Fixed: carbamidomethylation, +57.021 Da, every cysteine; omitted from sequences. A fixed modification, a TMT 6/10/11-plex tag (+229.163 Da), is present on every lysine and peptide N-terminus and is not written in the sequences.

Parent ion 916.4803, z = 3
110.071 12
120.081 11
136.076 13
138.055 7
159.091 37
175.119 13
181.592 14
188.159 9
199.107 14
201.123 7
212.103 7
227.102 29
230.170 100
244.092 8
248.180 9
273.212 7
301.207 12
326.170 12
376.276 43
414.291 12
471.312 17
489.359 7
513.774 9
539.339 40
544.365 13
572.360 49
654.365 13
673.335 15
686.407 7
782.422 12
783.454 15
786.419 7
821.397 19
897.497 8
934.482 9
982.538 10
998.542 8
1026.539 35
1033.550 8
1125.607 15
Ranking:
1. ALGTPNNEVWPEVESLQDYK (secure)
Mods: only the fixed ones | Elemental formula: C118[13C]8H193N27[15N]2O39 | Explained intensity: 78% | Backbone bonds with an ion: 13 of 19 | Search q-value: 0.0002 | Precursor neutral mass: 2746.419 Da | Residues whose order the peaks leave open: P5-N6, W10-E14, S15-L16
Fragment assignments:
* 230.17 = whole tag
* 572.36 = b4
* 376.28 = y1
* 539.34 = y2
* 159.09 = imm W
* 1026.54 = b8
* 227.10 = internal PE
* 471.31 = b3
* 1125.61 = b9
* 783.45 = b6
* 199.11 = internal TP
* 136.08 = imm Y
* 544.37 = a4
* 654.37 = y3
* 782.42 = y4
* 301.21 = b1
* 326.17 = internal PEV
* 414.29 = b2
* 982.54 = y6
* 998.54 = a8
* 244.09 = internal NE
* 897.50 = b7
* 273.21 = a1
* 201.12 = internal SL
* 212.10 = internal PN

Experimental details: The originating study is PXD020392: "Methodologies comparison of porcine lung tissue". The material is from Sus scrofa domesticus. Proteolysis was carried out with trypsin. Recorded with HCD fragmentation (instrument: Orbitrap Fusion Lumos).